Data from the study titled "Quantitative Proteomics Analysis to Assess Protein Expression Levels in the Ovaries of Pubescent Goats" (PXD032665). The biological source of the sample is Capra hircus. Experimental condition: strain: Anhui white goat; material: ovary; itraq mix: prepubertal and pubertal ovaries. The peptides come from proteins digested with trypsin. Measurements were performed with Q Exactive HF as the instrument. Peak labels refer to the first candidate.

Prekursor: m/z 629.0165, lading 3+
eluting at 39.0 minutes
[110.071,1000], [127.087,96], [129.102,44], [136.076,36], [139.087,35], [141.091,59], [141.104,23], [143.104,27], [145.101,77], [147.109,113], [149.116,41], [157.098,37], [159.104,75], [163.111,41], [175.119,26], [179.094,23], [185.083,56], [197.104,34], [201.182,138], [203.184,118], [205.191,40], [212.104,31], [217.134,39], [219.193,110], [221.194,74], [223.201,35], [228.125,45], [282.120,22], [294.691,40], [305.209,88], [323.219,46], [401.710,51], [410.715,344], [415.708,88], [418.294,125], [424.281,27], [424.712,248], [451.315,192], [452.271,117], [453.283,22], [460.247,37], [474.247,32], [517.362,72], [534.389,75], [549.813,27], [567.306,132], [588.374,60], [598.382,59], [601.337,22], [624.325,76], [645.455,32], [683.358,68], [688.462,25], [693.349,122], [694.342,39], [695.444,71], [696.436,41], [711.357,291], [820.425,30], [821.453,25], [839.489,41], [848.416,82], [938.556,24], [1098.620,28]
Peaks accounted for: 451.315 = y1 +K[iTRAQ8plex]; 598.382 = y2 +F; 839.489 = y5 +GSP; 938.556 = y6 +V; 567.306 = b2 +[iTRAQ8plex]-FN[Deamidated]; 624.325 = b3 +G; 711.357 = b4 +S; 848.416 = b5 +H; 424.712 = b5 2+; 474.247 = b6 2+ +V; 693.349 = b4-H2O; 415.708 = b5-H2O 2+; 424.281 = a1; 820.425 = a5; 129.102 = int(VG-CO); 157.098 = int(VG); 282.120 = int(GSH); 110.071 = imm. H; 305.209 = cleaved tag
Sequence: [iTRAQ8plex]-FN[Deamidated]GSHVVGSPFK[iTRAQ8plex], 99%
Modifications: an iTRAQ 8-plex tag on the N-terminus, deamidation on N2 and an iTRAQ 8-plex tag on K12 | Chemical formula: C73[13C]14H133N21[15N]2O23 | Matched intensity: 49% | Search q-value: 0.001 | Precursor neutral mass: 1884.028 Da